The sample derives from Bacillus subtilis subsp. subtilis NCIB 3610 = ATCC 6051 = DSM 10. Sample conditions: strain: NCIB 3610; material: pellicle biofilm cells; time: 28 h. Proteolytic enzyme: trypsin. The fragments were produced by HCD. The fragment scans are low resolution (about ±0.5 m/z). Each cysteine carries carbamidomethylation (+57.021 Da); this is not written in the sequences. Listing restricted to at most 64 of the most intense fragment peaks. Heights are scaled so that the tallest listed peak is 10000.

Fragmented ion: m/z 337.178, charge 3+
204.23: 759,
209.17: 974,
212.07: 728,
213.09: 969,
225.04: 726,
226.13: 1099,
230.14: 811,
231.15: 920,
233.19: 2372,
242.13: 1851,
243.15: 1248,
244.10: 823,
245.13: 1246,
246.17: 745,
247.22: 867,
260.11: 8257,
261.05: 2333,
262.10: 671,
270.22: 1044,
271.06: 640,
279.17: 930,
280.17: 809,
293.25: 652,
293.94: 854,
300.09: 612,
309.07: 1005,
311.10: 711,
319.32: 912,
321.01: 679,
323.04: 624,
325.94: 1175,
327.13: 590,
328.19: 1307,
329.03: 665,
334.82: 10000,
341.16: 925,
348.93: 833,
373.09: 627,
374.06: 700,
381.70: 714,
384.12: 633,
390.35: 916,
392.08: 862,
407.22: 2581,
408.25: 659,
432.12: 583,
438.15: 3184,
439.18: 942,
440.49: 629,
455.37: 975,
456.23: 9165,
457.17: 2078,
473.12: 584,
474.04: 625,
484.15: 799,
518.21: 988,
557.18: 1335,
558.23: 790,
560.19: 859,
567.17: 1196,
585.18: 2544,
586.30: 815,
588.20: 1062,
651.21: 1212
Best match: ETKDEFLK
Est. probability: 99%
Formula: C45H72N10O16
Monoisotopic mass: 1008.5128 Da
Explained intensity: 32%
Cleavages seen: 5 of 7
Species: Bacillus subtilis
Residues the ladder does not order: E1-T2, L7-K8
Fragment ions: 231.15 -> b2, 242.13 -> y2-H2O, 260.11 -> y2, 341.16 -> b3-H2O, 390.35 -> y6^2, 407.22 -> y3, 408.25 -> y3 13C, 456.23 -> b4-H2O, 457.17 -> b4-H2O 13C, 474.04 -> b4, 651.21 -> y5